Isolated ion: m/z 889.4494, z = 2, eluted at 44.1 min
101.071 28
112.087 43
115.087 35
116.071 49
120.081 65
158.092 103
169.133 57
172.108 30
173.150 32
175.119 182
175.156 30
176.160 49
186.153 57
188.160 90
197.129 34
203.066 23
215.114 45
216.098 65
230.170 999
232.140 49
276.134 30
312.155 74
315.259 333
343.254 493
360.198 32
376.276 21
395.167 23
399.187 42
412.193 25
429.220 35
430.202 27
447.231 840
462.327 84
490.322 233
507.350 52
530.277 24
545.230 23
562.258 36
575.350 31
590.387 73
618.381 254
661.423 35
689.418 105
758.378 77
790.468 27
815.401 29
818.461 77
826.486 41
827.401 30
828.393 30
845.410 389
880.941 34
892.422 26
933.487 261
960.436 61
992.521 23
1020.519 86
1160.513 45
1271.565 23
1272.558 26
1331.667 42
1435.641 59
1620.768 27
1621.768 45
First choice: (+229.16)-LFQAEDSPVDSQGR, 99%
Modifications: a TMT 6/10/11-plex tag on the N-terminus | Chemical formula: C73[13C]4H121N20[15N]O27 | Precursor error: -0.2 ppm | Protein's organism: Mus musculus
Annotated peaks:
  175.119 y1
  232.140 y2
  360.198 y3
  447.231 y4
  562.258 y5
  758.378 y7
  845.410 y8
  960.436 y9
  1160.513 y11
  1435.641 y13
  343.254 b1
  490.322 b2
  618.381 b3
  689.418 b4
  818.461 b5
  933.487 b6
  1020.519 b7
  1331.667 b10
  158.092 y1-NH3
  215.114 y2-NH3
  429.220 y4-H2O
  430.202 y4-NH3
  545.230 y5-NH3
  827.401 y8-H2O
  315.259 a1
  462.327 a2
  590.387 a3
  661.423 a4
  790.468 a5
  992.521 a7
  880.941 p-NH3++
  169.133 PV-CO internal
  197.129 PV internal
  203.066 DS internal
  216.098 SQ internal
  276.134 FQ internal
  312.155 PVD internal
  399.187 DSPV internal
  101.071 Imm-Q
  112.087 Imm-R-NH3
  120.081 Imm-F
  230.170 tag ion

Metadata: The sample derives from Mus musculus. The sample: strain: C57BL/6 background; material: tibialis anterior muscle; health: mixed: healthy and Duchenne muscular dystrophy models; time: 16 weeks of age; multiplexed genotypes: wild type, mdx, mdx52 (3 mice each); fraction: IEF fraction 15. Enzymatic digestion was performed using trypsin. These are HCD spectra acquired on Q Exactive.